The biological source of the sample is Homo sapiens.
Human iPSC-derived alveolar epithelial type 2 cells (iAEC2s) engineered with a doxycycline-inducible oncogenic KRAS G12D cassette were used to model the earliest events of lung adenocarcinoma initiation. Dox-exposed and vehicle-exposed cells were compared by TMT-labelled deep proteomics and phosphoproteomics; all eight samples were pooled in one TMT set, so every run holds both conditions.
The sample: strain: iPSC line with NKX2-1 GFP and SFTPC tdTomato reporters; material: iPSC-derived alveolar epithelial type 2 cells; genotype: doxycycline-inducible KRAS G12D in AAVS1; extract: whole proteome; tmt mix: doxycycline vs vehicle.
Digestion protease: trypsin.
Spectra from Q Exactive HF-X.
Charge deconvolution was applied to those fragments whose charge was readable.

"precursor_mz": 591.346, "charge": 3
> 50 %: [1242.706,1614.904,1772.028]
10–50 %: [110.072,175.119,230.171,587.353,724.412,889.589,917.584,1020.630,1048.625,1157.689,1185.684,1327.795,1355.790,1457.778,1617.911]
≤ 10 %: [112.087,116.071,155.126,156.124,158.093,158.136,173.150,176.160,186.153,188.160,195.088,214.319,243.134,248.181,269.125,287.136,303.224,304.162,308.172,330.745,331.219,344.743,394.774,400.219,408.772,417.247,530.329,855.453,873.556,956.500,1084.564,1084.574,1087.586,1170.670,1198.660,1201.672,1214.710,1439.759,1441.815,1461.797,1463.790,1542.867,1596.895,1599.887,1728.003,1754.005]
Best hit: (tmt)-TK(tmt)QTMHGILER, 0.99
Mods: a TMT 6/10/11-plex tag on the N-terminus and a TMT 6/10/11-plex tag on K2
Intensity explained: 69%
Backbone bonds with an ion: 10 of 10
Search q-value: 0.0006
From protein: Fructose-2,6-bisphosphatase TIGAR (TIGAR, Q9NQ88)
Protein positions: 62-72
Neutral mass: 1771.016 Da
Peaks accounted for:
1772.028: parent
1242.706: b7
175.119: y1
230.171: whole tag
1048.625: b5
1185.684: b6
110.072: Imm-H
917.584: b4
724.412: y6
587.353: y5
1327.795: a8
1020.630: a5
1157.689: a6
1355.790: b8
889.589: a4
408.772: b3^2+
855.453: y7
956.500: y8
1084.564: y9
1214.710: a7
1441.815: y10
158.093: y1-NH3
195.088: int HG
331.219: b1
112.087: Imm-R-NH3
344.743: b2^2+
417.247: y3
287.136: y2-NH3
243.134: int LE
400.219: y3-NH3
308.172: int HGI
530.329: y4
304.162: y2
303.224: a1